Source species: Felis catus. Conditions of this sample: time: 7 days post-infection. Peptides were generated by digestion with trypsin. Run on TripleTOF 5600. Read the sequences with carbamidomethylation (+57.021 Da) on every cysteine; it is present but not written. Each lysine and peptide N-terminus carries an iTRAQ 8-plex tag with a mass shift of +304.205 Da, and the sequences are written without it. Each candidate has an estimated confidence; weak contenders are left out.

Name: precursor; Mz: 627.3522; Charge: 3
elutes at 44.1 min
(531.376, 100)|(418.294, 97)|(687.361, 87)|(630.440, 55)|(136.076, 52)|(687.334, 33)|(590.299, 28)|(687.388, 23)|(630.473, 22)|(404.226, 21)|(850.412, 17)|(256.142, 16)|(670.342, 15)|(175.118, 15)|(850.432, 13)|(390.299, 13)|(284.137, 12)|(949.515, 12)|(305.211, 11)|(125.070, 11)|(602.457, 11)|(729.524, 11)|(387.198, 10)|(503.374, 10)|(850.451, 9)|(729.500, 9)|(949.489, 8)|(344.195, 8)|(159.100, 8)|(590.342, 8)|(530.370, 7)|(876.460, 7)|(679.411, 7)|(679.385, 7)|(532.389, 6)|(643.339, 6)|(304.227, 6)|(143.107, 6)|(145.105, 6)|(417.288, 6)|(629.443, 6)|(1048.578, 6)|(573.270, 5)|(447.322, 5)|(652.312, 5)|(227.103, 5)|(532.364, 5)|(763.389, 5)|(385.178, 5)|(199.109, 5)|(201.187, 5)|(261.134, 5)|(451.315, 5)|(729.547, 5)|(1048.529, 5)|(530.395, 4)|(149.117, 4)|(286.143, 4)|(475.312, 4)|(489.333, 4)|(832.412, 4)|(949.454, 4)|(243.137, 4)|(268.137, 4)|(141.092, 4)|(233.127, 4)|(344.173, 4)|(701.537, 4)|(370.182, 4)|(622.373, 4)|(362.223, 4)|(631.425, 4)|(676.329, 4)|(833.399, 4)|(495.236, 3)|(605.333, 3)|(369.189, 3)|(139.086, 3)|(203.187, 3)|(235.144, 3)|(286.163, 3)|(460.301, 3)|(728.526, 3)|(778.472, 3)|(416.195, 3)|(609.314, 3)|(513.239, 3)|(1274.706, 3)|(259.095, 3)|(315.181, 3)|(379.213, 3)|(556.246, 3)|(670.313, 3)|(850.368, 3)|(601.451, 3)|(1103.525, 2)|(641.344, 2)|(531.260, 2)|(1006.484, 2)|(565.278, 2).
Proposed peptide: GLFGVPELSAPEGFR
Certainty: weak
Not ruled out: none
Peak annotations: y1 = 175.118; intact tag = 305.211; y3 = 379.213; a2 = 447.322; b2 = 475.312; b3 = 622.373; y6 = 676.329; b4 = 679.411; b5 = 778.472; y8 = 876.460